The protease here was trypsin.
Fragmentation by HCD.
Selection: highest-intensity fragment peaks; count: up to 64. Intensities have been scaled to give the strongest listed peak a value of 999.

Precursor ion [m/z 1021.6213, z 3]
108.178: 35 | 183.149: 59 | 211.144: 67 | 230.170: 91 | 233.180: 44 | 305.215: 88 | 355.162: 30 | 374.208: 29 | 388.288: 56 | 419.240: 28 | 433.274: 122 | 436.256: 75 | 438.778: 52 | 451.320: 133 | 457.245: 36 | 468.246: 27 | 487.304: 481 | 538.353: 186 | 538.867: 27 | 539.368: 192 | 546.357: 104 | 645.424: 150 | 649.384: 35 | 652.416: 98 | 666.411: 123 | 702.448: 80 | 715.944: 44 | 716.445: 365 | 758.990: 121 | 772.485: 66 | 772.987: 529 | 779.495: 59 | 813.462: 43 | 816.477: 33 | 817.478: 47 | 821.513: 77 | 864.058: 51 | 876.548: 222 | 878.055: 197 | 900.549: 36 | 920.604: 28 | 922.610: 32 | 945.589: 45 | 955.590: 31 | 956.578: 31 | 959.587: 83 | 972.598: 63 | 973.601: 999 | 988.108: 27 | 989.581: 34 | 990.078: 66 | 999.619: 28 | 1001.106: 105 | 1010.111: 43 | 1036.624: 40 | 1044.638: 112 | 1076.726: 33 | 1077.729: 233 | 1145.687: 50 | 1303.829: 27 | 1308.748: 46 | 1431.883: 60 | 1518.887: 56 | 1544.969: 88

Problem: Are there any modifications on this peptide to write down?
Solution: Yes, this peptide carries a TMTpro tag on the N-terminus, a TMTpro tag on K4 and a TMTpro tag on K19.

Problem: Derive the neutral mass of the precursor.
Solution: It is 3061.842 Da, since (m/z − 1.00728) × 3 gives that value.

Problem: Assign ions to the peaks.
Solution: 451.320: y1 +K(+304.21), 538.353: y2 +S, 666.411: y3 +Q, 779.495: y4 +L, 876.548: y5 +P, 438.778: y5^2+, 973.601: y6 +P, 487.304: y6^2+, 1044.638: y7 +A, 1145.687: y8 +T, 1308.748: y9 +Y, 1518.887: y11 +PI, 433.274: b1 +(+304.21)-Q, 546.357: b2 +L, 645.424: b3 +V, 1077.729: b4 +K(+304.21), 539.368: b4^2+, 1303.829: b6 +PE, 652.416: b6^2+, 1431.883: b7 +Q, 716.445: b7^2+, 1544.969: b8 +L, 772.987: b8^2+, 821.513: b9^2+ +P, 878.055: b10^2+ +I, 959.587: b11^2+ +Y, 1010.111: b12^2+ +T, 649.384: y3-17, 955.590: y6-18, 956.578: y6-17, 1001.106: b12-18^2+, 1036.624: b13-18^2+, 183.149: int. LP-28, 211.144: int. LP, 355.162: int. PEQ, 374.208: int. PIY, 436.256: int. PPLQ, 468.246: int. PEQL, 305.215: tag ion

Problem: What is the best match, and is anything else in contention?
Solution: (+304.21)-QLVK(+304.21)PEQLPIYTAPPLQSK(+304.21) [0.99]

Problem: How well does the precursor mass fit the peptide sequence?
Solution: +1.9 ppm, based on a calculated m/z of 1021.6193.

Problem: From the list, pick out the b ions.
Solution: b1, b2, b3, b4, b6, b7, b8, b9, b10, b11 and b12.

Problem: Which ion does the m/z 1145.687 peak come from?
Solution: The ion observed at m/z 1145.687 is y8. It represents the last 8 residues (TAPPLQSK), charge 1+.

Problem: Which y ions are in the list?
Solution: y1, y2, y3, y4, y5, y6, y7, y8, y9 and y11.